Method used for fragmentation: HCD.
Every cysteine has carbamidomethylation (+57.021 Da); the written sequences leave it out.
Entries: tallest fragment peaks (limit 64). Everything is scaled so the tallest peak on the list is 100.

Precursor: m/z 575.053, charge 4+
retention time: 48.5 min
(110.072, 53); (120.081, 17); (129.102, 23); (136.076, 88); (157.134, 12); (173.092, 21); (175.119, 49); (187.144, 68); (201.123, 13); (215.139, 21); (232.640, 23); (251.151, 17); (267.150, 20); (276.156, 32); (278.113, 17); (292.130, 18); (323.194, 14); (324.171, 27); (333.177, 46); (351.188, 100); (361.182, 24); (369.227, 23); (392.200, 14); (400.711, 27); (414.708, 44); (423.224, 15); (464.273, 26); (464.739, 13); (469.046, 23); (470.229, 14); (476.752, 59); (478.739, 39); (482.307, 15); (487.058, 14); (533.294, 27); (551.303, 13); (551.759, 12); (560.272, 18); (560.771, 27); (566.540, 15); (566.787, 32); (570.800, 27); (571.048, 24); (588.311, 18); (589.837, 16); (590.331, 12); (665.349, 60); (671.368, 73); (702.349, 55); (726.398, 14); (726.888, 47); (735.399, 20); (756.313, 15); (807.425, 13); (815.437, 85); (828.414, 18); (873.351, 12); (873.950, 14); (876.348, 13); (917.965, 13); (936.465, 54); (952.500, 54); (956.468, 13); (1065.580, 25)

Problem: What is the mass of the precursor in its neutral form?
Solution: Computed: 2296.183 Da. Method: (m/z − 1.00728) × 4.

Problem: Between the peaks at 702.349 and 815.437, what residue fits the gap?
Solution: The gap amounts to 113.088; the matching residue is leucine or isoleucine (L/I) at residue mass 113.084.

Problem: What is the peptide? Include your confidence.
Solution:
1) RGHLSNYQYLLHLNNLADR (99%)

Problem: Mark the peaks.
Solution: {"y1 +R": 175.119, "y3 +AD": 361.182, "y5 +NL": 588.311, "y6 +N": 702.349, "y7 +L": 815.437, "y8 +H": 952.500, "y8^2+": 476.752, "y9 +L": 1065.580, "y9^2+": 533.294, "y10^2+ +L": 589.837, "y11^2+ +Y": 671.368, "y12^2+ +Q": 735.399, "y14^2+ +NY": 873.950, "b3 +RGH": 351.188, "b4 +L": 464.273, "b4^2+": 232.640, "b5 +S": 551.303, "b5^2+": 276.156, "b6 +N": 665.349, "b6^2+": 333.177, "b7 +Y": 828.414, "b7^2+": 414.708, "b8 +Q": 956.468, "b8^2+": 478.739, "b9^2+ +Y": 560.272, "y12-H2O^2+": 726.398, "y12-NH3^2+": 726.888, "b5-H2O^2+": 267.150, "b6-H2O^2+": 324.171, "b8-NH3^2+": 470.229, "b9-NH3^2+": 551.759, "a3": 323.194, "p-NH3^4+": 570.800, "internal LS": 201.123, "internal HL": 251.151, "internal NY": 278.113, "internal YQ": 292.130, "immonium H": 110.072, "immonium Y": 136.076, "p-NH3^4+ 13C": 571.048}

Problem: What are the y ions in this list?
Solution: y1, y3, y5, y6, y7, y8, y9, y10, y11, y12 and y14.

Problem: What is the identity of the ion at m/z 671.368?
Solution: The ion at m/z 671.368 is y11^2+, corresponding to the last 11 residues (YLLHLNNLADR), charge 2+.

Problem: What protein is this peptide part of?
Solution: Protein FAN (NSMAF, Q92636), residues 307 to 325.

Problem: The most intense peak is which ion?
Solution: Ion: b3. m/z: 351.188. Corresponds to the first 3 residues (RGH), charge 1+.